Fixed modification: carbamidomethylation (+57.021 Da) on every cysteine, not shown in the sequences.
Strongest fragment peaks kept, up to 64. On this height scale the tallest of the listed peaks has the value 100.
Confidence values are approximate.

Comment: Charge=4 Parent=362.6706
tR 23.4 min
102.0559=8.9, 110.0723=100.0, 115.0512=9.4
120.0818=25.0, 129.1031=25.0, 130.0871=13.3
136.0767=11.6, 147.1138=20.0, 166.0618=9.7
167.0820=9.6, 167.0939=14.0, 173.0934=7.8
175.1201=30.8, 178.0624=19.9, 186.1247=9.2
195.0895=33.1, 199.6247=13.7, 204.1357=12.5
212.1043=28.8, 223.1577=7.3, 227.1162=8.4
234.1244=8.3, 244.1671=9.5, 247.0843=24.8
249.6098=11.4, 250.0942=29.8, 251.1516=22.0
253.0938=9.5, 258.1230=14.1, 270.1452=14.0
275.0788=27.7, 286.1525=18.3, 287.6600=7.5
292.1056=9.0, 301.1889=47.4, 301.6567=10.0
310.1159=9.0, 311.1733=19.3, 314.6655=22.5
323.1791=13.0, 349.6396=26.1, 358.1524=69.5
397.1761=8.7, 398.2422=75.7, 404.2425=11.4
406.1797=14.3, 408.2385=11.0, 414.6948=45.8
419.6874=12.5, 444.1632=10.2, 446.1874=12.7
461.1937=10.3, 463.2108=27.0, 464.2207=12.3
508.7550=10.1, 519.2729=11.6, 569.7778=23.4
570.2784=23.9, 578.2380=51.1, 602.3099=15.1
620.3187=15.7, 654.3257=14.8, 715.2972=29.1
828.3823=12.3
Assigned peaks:
* 175.1201 = y1
* 463.2108 = y3
* 578.2380 = y4
* 715.2972 = y5
* 358.1524 = y5++
* 828.3823 = y6
* 414.6948 = y6++
* 569.7778 = y9++
* 310.1159 = b3
* 286.1525 = y2-NH3
* 446.1874 = y3-NH3
* 349.6396 = y5-NH3++
* 406.1797 = y6-NH3++
* 292.1056 = b3-H2O
* 311.1733 = internal PNV
* 110.0723 = imm. H
* 570.2784 = y9++ 13C
Proposed peptides:
- DGHPNVLHDCQR (0.99)
Modifications: only the fixed ones
Monoisotopic mass: 1446.6422 Da
Precursor error: +7.6 ppm
Share of listed intensity explained: 40%
From protein: Huntingtin-interacting protein 1-related protein (HIP1R, O75146)
Location: 96-107
Protein's organism: Homo sapiens
Measured neutral mass: 1446.653 Da
Stretches of unproven order: D1-H3, P4-V6, C10-Q11

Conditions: Source species: Homo sapiens. Experimental condition: method: Q Exactive, LC-MS/MS. The proteins underwent trypsin digestion. Note that fragmentation was by HCD.